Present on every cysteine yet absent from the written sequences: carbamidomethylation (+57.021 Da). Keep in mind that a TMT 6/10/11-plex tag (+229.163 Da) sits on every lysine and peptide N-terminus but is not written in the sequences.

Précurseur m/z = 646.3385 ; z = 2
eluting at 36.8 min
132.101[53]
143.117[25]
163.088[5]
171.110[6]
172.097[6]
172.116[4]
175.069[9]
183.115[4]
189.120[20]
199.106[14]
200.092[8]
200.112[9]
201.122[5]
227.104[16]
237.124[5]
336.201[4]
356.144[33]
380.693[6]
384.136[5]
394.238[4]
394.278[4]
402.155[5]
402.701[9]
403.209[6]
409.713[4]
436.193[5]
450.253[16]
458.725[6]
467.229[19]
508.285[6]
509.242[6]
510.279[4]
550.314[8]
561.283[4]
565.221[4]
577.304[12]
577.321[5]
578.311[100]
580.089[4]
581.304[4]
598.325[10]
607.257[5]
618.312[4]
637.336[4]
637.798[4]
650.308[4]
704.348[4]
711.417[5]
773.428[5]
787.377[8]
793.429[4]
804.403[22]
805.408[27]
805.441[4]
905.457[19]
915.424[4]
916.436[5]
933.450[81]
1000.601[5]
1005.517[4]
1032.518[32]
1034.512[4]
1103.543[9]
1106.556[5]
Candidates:
* YGQPEEVAGL [99%]
Mods: only the fixed ones
Calculated monoisotopic mass: 1290.6659 Da
Mass error: -2.6 ppm
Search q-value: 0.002
Precursor neutral mass: 1290.662 Da
Peptide ends: one end was not made by the enzyme
Matched peaks:
132.101: y1+
189.120: y2+
356.144: PEE internal
450.253: b2+
550.314: a3+
561.283: b3-NH3+
578.311: b3+
637.336: precursor-H2O++
787.377: b5-NH3+
804.403: b5+
905.457: a6+
915.424: b6-H2O+
916.436: b6-NH3+
933.450: b6+
1032.518: b7+
1103.543: b8+

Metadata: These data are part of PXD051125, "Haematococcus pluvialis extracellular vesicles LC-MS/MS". Sample details: organism: Haematococcus pluvialis; material: extracellular vesicles from culture medium; treatment: high light (350 µmol/m2/s) and sodium acetate (45 mM) stress; extract: exosome protein extraction kit, tryptic peptides; method: TMT labelling, HPLC fractionation, LC-MS/MS. Proteolytic enzyme: trypsin.